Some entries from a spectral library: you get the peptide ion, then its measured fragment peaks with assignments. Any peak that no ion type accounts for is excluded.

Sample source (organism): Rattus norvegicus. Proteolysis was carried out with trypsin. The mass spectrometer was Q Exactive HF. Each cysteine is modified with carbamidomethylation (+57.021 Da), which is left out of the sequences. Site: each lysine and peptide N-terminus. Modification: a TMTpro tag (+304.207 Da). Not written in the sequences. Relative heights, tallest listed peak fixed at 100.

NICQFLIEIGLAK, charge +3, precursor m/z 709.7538
120.0808 / 58% [imm(F)]
215.1392 / 4% [internal IE-CO]
227.1755 / 4% [internal LI]
243.1342 / 6% [internal IE]
289.0966 / 5% [internal CQ]
305.2145 / 12% [cleaved tag]
419.2574 / 6% [b1]
451.3202 / 56% [y1]
522.3574 / 40% [y2]
532.3418 / 16% [b2]
618.4147 / 5% [y3-NH3]
635.4415 / 14% [y3]
692.3748 / 24% [b3]
692.4631 / 44% [y4]
805.5468 / 10% [y5]
820.4309 / 78% [b4]
934.5889 / 7% [y6]
939.5036 / 12% [a5]
967.4998 / 100% [b5]
1080.5844 / 50% [b6]
1193.6689 / 13% [b7]
1322.7131 / 7% [b8]
Estimated confidence: 0.99